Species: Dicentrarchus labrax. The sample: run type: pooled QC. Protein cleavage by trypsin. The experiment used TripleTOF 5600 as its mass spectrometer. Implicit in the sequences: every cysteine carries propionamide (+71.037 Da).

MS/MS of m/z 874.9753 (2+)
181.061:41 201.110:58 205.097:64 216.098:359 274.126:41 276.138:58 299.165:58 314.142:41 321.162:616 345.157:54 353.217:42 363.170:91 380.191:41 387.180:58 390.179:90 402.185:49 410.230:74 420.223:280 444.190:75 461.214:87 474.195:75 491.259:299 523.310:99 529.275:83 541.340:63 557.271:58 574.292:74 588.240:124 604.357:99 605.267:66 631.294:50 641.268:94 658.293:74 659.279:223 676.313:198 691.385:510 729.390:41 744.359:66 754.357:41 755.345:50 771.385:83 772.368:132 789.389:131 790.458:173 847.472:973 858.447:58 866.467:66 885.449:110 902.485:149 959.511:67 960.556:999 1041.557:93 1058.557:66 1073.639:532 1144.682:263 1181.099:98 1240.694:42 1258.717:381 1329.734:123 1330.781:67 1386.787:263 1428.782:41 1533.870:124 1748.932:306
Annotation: 321.162 -> y2 +CK, 420.223 -> y3 +V, 491.259 -> y4 +A, 604.357 -> y5 +L, 691.385 -> y6 +S, 790.458 -> y7 +V, 847.472 -> y8 +G, 960.556 -> y9 +L, 1073.639 -> y10 +I, 1144.682 -> y11 +A, 1258.717 -> y12 +N, 1386.787 -> y14 +GA, 1533.870 -> y15 +F, 216.098 -> b2 +SQ, 363.170 -> b3 +F, 605.267 -> b6 +GAN, 676.313 -> b7 +A, 789.389 -> b8 +I, 902.485 -> b9 +L, 959.511 -> b10 +G, 1058.557 -> b11 +V, 1329.734 -> b14 +SLA, 1428.782 -> b15 +V, 1240.694 -> y12-H2O, 345.157 -> b3-H2O, 402.185 -> b4-H2O, 474.195 -> b5-NH3, 588.240 -> b6-NH3, 658.293 -> b7-H2O, 659.279 -> b7-NH3, 771.385 -> b8-H2O, 772.368 -> b8-NH3, 885.449 -> b9-NH3, 1041.557 -> b11-NH3, 866.467 -> precursor-NH3 2+, 205.097 -> internal FG, 274.126 -> internal VC, 276.138 -> internal QF, 390.179 -> internal FGAN
Peptide: SQFGANAILGVSLAVCK, 99%
Molecular formula: C77H129N21O23S | Error: +4.0 ppm | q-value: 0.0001 | Neutral mass: 1747.936 Da | Order taken from the database: S1-Q2, G4-A5, C16-K17